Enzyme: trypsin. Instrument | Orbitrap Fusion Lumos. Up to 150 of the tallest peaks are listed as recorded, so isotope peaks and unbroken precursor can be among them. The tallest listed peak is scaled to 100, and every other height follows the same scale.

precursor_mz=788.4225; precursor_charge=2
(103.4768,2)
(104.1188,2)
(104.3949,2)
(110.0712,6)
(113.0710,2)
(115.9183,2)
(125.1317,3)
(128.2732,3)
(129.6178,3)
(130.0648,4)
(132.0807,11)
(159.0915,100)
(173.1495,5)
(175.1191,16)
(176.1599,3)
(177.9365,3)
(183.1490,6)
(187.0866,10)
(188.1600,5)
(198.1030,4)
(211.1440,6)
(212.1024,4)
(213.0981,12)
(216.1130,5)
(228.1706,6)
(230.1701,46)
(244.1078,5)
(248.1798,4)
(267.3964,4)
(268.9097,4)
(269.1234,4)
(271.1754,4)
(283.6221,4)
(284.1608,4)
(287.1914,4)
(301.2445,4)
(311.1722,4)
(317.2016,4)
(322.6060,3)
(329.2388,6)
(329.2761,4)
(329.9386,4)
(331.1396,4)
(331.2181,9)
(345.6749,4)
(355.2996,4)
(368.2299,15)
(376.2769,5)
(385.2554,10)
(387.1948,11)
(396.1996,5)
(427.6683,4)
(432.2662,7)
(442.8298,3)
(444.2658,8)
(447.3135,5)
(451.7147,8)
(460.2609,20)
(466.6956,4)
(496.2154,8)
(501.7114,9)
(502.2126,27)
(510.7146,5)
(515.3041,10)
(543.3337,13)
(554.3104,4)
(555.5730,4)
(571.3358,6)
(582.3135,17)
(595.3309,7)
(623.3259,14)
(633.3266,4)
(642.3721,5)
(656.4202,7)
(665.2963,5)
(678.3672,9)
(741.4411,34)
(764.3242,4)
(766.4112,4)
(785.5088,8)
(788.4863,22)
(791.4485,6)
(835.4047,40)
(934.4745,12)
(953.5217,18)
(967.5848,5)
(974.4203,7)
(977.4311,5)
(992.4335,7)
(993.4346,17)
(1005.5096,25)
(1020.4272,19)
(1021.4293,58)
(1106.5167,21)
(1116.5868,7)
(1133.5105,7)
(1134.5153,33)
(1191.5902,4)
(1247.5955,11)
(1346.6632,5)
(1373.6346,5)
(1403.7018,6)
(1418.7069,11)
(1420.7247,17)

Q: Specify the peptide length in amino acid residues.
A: 11 residues.

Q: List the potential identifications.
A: [TMT6plex]-TEYPDVAWPLR
Reliability: secure, 99%

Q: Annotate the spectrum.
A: 159.0915 -> imm. W; 230.1701 -> whole tag; 835.4047 -> b5; 741.4411 -> y6; 1005.5096 -> b7; 460.2609 -> b2; 953.5217 -> y8; 175.1191 -> y1; 368.2299 -> y3-17; 623.3259 -> b3; 934.4745 -> b6; 385.2554 -> y3; 331.2181 -> b1; 432.2662 -> a2; 595.3309 -> a3; 1116.5868 -> y9; 571.3358 -> y4; 642.3721 -> y5; 271.1754 -> y2-17; 1191.5902 -> b8; 554.3104 -> y4-17